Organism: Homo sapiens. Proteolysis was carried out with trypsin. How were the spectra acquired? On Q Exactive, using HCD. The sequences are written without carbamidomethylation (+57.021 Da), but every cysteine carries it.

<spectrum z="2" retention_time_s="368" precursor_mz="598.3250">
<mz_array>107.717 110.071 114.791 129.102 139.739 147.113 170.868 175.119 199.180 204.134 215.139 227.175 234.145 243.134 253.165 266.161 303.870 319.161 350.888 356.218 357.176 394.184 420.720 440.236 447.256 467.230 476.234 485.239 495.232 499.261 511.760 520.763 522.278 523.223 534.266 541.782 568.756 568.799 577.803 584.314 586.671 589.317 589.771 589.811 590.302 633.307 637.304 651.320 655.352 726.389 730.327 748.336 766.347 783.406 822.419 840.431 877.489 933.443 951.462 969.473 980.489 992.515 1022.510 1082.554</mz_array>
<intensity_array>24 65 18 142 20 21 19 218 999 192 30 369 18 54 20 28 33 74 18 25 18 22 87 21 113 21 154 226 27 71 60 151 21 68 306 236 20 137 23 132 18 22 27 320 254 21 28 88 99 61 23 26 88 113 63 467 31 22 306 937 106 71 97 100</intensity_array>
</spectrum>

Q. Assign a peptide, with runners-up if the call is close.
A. IIEGGAAHKDGK - 0.99

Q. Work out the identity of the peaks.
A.
199.180: a2
969.473: y10
840.431: y9
227.175: b2
589.811: precursor-NH3^2+
951.462: y10-H2O
541.782: y11^2+
485.239: y10^2+
204.134: y2
476.234: y10-H2O^2+
129.102: y1-H2O
584.314: y5
783.406: y8
447.256: y4
1082.554: y11
655.352: y6
420.720: y9^2+
319.161: y3
992.515: b10
110.071: Imm-H
822.419: y9-H2O
726.389: y7
243.134: internal IE
877.489: b9
215.139: internal IE-CO
266.161: internal HK
356.218: b3
589.317: precursor-H2O^2+
147.113: y1
357.176: internal IEGG

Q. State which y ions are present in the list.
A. y1, y2, y3, y4, y5, y6, y7, y8, y9, y10 and y11.

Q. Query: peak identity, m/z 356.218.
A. The signal at m/z 356.218 is annotated b3: the first 3 residues (IIE), charge 1+.

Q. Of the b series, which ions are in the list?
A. b2, b3, b9 and b10.

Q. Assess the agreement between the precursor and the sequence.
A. The m/z calculates to 598.3251, so the error is -0.2 ppm.